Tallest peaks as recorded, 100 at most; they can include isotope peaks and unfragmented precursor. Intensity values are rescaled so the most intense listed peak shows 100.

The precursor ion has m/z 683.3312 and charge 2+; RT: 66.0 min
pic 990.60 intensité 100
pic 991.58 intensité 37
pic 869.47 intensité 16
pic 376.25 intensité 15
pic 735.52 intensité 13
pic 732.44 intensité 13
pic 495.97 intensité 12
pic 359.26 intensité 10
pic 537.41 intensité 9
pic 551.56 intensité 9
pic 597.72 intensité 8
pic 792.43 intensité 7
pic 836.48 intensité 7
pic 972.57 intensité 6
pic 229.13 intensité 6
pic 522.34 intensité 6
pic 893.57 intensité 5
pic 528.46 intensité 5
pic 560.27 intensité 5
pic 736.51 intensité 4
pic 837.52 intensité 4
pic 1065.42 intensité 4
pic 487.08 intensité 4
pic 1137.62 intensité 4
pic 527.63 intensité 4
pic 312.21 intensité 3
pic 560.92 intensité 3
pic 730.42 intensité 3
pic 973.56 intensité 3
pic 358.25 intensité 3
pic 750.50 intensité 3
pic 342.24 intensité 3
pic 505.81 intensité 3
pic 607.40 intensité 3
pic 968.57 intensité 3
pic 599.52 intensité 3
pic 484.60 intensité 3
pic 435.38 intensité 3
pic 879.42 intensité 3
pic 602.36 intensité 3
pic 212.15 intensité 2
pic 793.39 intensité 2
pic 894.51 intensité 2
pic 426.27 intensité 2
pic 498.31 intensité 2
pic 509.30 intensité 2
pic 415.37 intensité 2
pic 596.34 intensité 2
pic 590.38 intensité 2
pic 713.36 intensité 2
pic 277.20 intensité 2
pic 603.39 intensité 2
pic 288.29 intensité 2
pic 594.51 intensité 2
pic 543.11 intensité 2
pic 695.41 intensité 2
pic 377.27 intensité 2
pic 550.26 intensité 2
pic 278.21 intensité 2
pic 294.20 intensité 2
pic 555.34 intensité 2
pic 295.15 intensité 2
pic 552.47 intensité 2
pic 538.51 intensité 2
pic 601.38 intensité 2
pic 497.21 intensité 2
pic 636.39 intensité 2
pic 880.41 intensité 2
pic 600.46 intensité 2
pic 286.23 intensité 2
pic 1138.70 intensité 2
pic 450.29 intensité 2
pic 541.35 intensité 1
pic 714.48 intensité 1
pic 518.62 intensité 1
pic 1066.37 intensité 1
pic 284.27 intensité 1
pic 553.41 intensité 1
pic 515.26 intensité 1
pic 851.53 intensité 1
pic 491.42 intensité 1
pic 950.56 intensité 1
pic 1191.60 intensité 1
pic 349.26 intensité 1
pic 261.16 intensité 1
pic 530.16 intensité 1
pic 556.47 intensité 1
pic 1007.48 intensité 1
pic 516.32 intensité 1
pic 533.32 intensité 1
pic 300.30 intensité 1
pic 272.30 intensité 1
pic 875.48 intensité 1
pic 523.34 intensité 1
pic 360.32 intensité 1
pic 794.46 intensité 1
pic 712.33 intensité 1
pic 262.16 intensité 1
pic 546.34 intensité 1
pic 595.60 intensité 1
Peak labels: 359.26: y3 | 522.34: y4 | 735.52: y6 | 836.48: y7 | 893.57: y8 | 990.60: y9 | 495.97: y9^2 | 1137.62: y10 | 229.13: b2 | 376.25: b3 | 730.42: b7 | 342.24: y3-17 | 972.57: y9-18 | 212.15: b2-17 | 358.25: b3-18 | 713.36: b7-17 | 360.32: y3+i | 377.27: b3+i | 523.34: y4+i | 736.51: y6+i | 837.52: y7+i | 894.51: y8+i | 991.58: y9+i | 1138.70: y10+i
Proposed peptides:
- NNM(+15.99)PGTVNYALR: 99%
Mods: oxidation on M3
Mass error: -2.1 ppm
Intensity explained: 55%
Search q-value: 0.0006
Source protein: Uncharacterized protein (B9G79_17870, A0A1Z3NCW0)
Position in protein: 625-636
Precursor neutral mass: 1364.648 Da
Order not fixed by the main ion series: A10-R12

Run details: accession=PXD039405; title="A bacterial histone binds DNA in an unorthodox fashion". Experimental condition: organism: Bdellovibrio bacteriovorus; material: cells; extract: sucrose gradient top fraction (soluble cytosolic proteins); method: LTQ Orbitrap Velos, CID, 120 min stepped gradient. The enzyme used for digestion was trypsin. Dissociation method: CID. Fragments were measured at unit resolution, so match them within 0.5 m/z.